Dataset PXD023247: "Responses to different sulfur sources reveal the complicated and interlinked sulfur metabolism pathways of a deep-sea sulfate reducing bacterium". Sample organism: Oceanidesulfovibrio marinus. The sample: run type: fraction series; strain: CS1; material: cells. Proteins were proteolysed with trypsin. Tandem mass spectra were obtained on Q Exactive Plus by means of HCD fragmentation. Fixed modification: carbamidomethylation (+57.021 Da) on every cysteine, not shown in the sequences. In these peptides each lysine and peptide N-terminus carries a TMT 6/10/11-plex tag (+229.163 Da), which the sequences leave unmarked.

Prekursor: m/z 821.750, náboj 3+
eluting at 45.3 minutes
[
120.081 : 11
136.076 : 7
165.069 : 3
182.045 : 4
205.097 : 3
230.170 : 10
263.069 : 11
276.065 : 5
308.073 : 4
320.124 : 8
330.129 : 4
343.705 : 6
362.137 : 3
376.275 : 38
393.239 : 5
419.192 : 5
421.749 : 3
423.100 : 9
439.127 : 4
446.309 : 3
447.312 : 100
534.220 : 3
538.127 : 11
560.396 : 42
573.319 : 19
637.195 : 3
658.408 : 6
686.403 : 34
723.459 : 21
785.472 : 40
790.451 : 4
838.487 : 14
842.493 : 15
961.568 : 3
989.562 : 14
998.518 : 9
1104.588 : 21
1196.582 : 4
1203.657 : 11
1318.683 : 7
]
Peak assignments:
376.275	y1 +K
447.312	y2 +A
560.396	y3 +I
723.459	y4 +Y
838.487	y5 +D
998.518	y6 +C
573.319	b3 +TNQ
686.403	b4 +I
785.472	b5 +V
842.493	b6 +G
989.562	b7 +F
1104.588	b8 +D
1203.657	b9 +V
1318.683	b10 +D
1196.582	y8-CH4SO
658.408	a4
961.568	a7
205.097	int GF
263.069	int DM(ox)
276.065	int CD
308.073	int M(ox)C
320.124	int GFD
330.129	int DVD
362.137	int VDM(ox)
419.192	int VGFD
423.100	int DM(ox)C
439.127	int CDY
538.127	int DM(ox)CD
120.081	F immonium
136.076	Y immonium
230.170	tag ion
Candidate: TNQIVGFDVDM(ox)CDYIAK, secure, 99%
Mods: oxidation on M11
Matched intensity: 93%
Backbone bonds with an ion: 14 of 16
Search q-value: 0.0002
Stretches of unproven order: T1-Q3